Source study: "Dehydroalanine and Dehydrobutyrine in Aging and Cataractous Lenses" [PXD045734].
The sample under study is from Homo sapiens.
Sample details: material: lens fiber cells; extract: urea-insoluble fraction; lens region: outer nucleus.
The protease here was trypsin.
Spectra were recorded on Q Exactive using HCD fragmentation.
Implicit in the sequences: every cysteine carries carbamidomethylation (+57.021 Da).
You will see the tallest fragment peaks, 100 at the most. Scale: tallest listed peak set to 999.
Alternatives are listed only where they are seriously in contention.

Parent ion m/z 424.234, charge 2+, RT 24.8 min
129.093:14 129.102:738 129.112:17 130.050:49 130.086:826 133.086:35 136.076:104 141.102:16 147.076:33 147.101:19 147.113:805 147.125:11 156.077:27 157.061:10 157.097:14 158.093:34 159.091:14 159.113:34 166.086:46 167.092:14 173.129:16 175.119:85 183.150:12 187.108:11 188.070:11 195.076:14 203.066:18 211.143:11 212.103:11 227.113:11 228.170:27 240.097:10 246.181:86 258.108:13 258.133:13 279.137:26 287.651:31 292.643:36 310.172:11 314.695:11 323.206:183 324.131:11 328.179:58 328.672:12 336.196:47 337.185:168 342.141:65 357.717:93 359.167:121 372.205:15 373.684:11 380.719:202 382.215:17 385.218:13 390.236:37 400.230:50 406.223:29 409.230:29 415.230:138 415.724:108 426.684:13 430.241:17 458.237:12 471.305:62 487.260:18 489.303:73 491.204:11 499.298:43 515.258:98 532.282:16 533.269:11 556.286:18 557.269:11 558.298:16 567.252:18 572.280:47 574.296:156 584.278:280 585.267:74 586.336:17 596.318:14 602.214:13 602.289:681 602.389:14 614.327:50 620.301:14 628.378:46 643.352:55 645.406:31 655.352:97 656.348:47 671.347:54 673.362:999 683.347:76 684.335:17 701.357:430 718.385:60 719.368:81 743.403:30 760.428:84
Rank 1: SDRVGSVK
Conf.: 99%
Explained intensity: 77%
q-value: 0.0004
Protein match: Beta-crystallin B1 (CRYBB1, P53674)
Precursor neutral mass: 846.453 Da
Residues whose order the peaks leave open: none
Peak assignments:
y1-H2O: 129.102
imm. R: 129.112
y1-NH3: 130.086
y1: 147.113
int. VG: 157.097
y4-NH3 2+: 187.108
b2: 203.066
y2-H2O: 228.170
y2: 246.181
b5 2+: 258.133
b6-H2O 2+: 292.643
y6-NH3 2+: 314.695
y6 2+: 323.206
b3-NH3: 342.141
b3: 359.167
y7-NH3 2+: 372.205
y7 2+: 380.719
y4: 390.236
int. RVGS: 400.230
prec-H2O 2+: 415.230
prec-NH3 2+: 415.724
a4: 430.241
b4: 458.237
a5: 487.260
y5: 489.303
b5: 515.258
a6: 574.296
b6-H2O: 584.278
b6-NH3: 585.267
b6: 602.289
y6-NH3: 628.378
y6: 645.406
a7: 673.362
b7-H2O: 683.347
b7-NH3: 684.335
b7: 701.357
y7-NH3: 743.403
y7: 760.428